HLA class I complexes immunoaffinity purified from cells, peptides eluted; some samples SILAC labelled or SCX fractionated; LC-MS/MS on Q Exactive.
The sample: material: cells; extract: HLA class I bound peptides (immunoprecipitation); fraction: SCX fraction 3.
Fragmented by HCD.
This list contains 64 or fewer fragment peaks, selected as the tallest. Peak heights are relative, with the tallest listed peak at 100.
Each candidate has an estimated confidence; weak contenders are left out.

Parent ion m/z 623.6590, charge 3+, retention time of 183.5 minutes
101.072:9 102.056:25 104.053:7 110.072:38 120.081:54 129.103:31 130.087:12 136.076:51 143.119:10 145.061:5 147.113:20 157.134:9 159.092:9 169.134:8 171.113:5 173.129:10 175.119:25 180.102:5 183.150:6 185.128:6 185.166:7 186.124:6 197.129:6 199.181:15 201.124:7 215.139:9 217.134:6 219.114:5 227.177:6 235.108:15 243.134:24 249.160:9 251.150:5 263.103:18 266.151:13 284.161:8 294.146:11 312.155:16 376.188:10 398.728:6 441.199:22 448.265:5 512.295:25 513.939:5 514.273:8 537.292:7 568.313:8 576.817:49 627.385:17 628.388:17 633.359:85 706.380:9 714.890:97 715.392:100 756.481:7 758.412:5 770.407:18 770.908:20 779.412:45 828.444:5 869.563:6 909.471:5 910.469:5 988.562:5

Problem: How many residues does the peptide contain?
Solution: 15 residues.

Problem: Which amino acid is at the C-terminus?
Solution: It is arginine (R).

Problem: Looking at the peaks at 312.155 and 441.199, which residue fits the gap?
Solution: A residue mass of 129.043, that of glutamate (E), matches the observed gap of 129.044.

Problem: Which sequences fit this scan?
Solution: (-17.03)-QSLEYLEQVRQHLSR, 0.99

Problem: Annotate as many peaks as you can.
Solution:
m/z 175.119: y1
m/z 512.295: y4
m/z 398.728: y6++
m/z 448.265: y7++
m/z 576.817: y9++
m/z 633.359: y10++
m/z 714.890: y11++
m/z 779.412: y12++
m/z 312.155: b3
m/z 441.199: b4
m/z 706.380: y11-NH3++
m/z 770.407: y12-H2O++
m/z 294.146: b3-H2O
m/z 284.161: a3
m/z 173.129: int. SL-CO
m/z 201.124: int. SL
m/z 215.139: int. LE-CO
m/z 243.134: int. LE
m/z 251.150: int. HL
m/z 101.072: imm(Q)
m/z 102.056: imm(E)
m/z 110.072: imm(H)
m/z 136.076: imm(Y)
m/z 715.392: y11++ iso1
m/z 770.908: y12-H2O++ iso1

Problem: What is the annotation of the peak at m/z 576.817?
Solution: For m/z 576.817, the assignment is y9++: the last 9 residues (EQVRQHLSR), charge 2+.